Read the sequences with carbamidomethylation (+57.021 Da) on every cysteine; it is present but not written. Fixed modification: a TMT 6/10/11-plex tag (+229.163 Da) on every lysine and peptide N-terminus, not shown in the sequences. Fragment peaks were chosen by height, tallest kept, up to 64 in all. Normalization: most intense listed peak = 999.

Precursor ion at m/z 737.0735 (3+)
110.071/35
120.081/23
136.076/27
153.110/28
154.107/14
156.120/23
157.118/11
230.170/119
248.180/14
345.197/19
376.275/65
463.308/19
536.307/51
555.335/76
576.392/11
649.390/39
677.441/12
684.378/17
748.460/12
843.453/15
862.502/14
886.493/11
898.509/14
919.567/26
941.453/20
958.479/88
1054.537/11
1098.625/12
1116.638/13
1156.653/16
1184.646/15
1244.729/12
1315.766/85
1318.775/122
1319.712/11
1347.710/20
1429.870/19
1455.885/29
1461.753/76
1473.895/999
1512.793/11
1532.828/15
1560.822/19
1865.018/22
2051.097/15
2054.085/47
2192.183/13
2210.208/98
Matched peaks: {"y1": 376.275, "y2": 536.307, "y3": 649.390, "y4": 748.460, "y5": 862.502, "y14": 1865.018, "b1": 345.197, "b6": 843.453, "b7": 958.479, "b9": 1184.646, "b10": 1347.710, "b11": 1461.753, "b12": 1560.822, "b7-NH3": 941.453, "b8-NH3": 1054.537, "a9": 1156.653, "a10": 1319.712, "a12": 1532.828, "Y immonium": 136.076, "whole tag": 230.170}
Best hit: DLGGRDDLLYNVICK (very strong)
Modifications: only the fixed ones
Elemental formula: C91[13C]8H163N23[15N]2O29S
Explained intensity: 27%
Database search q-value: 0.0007
Species: Homo sapiens
Measured neutral mass: 2208.199 Da

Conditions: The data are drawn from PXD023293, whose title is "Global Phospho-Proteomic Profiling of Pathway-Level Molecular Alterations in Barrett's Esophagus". Species: Homo sapiens. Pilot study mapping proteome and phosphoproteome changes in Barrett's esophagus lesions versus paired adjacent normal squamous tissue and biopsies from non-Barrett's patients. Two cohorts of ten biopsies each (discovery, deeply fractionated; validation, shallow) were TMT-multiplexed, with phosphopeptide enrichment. The proteins had been digested by trypsin. Recorded on Q Exactive HF-X. Where isotope peaks gave a fragment's charge, it was converted to its singly charged m/z.